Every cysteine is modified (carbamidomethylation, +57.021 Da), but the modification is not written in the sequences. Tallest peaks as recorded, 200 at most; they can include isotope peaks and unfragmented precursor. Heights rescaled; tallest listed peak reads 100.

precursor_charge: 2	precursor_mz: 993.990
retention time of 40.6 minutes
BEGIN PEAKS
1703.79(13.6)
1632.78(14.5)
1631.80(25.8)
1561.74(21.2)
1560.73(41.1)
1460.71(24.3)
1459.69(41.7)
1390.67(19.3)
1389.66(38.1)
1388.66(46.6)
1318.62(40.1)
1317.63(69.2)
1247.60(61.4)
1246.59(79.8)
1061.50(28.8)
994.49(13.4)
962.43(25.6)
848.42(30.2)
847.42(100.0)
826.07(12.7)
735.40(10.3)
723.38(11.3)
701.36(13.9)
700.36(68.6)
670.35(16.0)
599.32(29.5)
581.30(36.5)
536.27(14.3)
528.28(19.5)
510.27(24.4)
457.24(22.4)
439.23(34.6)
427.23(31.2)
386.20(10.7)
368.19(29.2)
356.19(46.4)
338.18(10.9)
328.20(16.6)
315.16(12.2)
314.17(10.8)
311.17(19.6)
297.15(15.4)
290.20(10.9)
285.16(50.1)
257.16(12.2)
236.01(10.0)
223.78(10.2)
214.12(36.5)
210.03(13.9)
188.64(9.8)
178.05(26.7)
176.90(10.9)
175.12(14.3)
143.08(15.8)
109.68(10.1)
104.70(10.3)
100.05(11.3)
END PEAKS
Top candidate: AAAAAATAAAGQVDFPGAHYR
Assignment confidence: 0.99
Modifications: none
Elemental formula: C87H131N27O27
Calculated mass: 1985.9708 Da
Intensity explained: 69%
Backbone bonds with an ion: 15 of 20
Observed mass: 1985.965 Da
Order not fixed by the main ion series: G11-Q12, P16-H19
Assignments: b2 = 143.08; y1 = 175.12; b3 = 214.12; b4 = 285.16; internal-AAAT = 315.16; a5 = 328.20; y2 = 338.18; b5 = 356.19; b6 = 427.23; b7-H2O = 510.27; b7 = 528.28; b8-H2O = 581.30; b8 = 599.32; b9 = 670.35; y6 = 700.36; y6 isotope = 701.36; b10-H2O = 723.38; y7 = 847.42; y8 = 962.43; y9 = 1061.50; y11 = 1246.59; y12 = 1317.63; y12 isotope = 1318.62; y13 = 1388.66; y13 isotope = 1389.66; y13 2nd isotope = 1390.67; y14 = 1459.69; y15 = 1560.73; y15 isotope = 1561.74; y16 = 1631.80; b19-NH3 = 1632.78

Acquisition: Proteolysis was carried out with trypsin. Instrument: Q Exactive (fragmentation by HCD).